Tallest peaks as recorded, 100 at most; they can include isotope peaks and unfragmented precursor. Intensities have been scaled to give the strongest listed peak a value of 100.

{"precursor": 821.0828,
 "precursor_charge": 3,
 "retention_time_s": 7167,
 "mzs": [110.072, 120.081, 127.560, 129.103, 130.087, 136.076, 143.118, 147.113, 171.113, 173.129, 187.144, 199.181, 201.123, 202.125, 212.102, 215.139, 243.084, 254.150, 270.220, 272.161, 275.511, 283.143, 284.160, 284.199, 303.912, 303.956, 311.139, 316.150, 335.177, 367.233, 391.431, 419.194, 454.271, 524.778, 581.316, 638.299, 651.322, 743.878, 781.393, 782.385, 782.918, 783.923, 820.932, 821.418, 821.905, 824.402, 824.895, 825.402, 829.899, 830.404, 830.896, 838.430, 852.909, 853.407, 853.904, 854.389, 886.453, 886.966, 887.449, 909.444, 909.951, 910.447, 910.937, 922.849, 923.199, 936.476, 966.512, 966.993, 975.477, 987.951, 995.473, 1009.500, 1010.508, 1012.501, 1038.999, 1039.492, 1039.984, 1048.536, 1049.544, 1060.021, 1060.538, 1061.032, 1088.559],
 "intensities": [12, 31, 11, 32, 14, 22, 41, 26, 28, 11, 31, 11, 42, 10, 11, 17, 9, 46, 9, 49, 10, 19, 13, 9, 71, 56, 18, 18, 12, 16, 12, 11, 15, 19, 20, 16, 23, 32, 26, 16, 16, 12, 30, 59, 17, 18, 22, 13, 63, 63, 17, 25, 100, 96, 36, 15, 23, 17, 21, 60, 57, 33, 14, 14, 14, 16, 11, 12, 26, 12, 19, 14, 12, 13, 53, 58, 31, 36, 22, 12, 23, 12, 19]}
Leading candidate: GLTLSW[+31.9898]IGDGNNILHSIMMSAAK 90%
Modifications: dioxidation on W6; Elemental formula: C106H173N29O34S2; Monoisotopic mass: 2460.2141 Da; Precursor error: +5.1 ppm; Share of listed intensity explained: 35%; Backbone bonds with an ion: 11 of 22; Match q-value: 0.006; Precursor neutral mass: 2460.227 Da; Residues whose order the peaks leave open: G1-L2, G8-D9, G10-I13, L14-H15, S16-I17, M18-A22
Peak identities: 147.113 -> y1 +K | 638.299 -> y6 | 838.430 -> y8 +SI | 1088.559 -> y10 +LH | 743.878 -> y14++ | 829.899 -> y16++ +GD | 886.453 -> y17++ +I | 995.473 -> y18++ +W[+31.9898] | 1038.999 -> y19++ +S | 171.113 -> b2 +GL | 272.161 -> b3 +T | 975.477 -> b9 | 129.103 -> y1-H2O | 130.087 -> y1-NH3 | 201.123 -> y2-NH3 | 311.139 -> y6-NH3++ | 254.150 -> b3-H2O | 367.233 -> b4-H2O | 454.271 -> b5-H2O | 143.118 -> a2 | 419.194 -> LSW[+31.9898] internal | 110.072 -> H immonium | 202.125 -> y2-NH3 M+1 | 830.404 -> y16++ M+1 | 1039.492 -> y19++ M+1

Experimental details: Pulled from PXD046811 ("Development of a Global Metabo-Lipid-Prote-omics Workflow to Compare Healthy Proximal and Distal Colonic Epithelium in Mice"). Taxonomy: Mus musculus. Proteolysis: trypsin. MS instrument: Q Exactive HF-X | fragmentation: HCD.